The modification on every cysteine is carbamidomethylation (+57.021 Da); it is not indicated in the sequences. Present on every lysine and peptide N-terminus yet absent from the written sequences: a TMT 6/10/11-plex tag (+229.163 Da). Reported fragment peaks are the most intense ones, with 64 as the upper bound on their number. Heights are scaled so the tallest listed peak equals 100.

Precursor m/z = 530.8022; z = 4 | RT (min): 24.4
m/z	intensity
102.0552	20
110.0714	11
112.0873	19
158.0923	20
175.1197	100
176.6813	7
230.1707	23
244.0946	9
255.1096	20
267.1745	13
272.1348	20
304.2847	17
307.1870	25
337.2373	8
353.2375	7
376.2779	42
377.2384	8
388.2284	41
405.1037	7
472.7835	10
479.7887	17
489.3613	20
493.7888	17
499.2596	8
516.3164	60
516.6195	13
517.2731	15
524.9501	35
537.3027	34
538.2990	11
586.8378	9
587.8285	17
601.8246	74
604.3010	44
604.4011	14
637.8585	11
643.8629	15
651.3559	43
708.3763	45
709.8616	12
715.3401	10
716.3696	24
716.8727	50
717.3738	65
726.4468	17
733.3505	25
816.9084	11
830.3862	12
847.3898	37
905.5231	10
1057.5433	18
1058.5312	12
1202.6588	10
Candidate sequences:
1. NQKDEVNETDLK | 90%
Modifications: only the fixed ones; Chemical formula: C82[13C]12H157N20[15N]3O31; Precursor mass error: +3.2 ppm; Explained intensity: 18%; Bonds covered: 7 of 11; Protein: Amino acid transporter heavy chain SLC3A2 (Slc3a2, Q794F9); Location: 160-171
Annotation: {"102.0552": "imm(E)", "230.1707": "cleaved tag", "376.2779": "y1", "472.7835": "b4++", "489.3613": "y2", "537.3027": "b5++", "586.8378": "b6++", "643.8629": "b7++", "708.3763": "b8++"}
Likely also present: FRPLNESEVNR [z=3] - y1 175.1197, y3 388.2284, y4 517.2731, y6 733.3505, y7 847.3898

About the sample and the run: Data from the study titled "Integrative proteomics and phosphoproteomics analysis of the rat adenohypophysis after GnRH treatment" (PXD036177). Species: Rattus norvegicus. The sample: material: adenohypophysis; multiplexed conditions: negative control and GnRH (gonadorelin) treated. Proteins were subjected to digestion with trypsin. MS instrument: Q Exactive HF | fragmentation: HCD.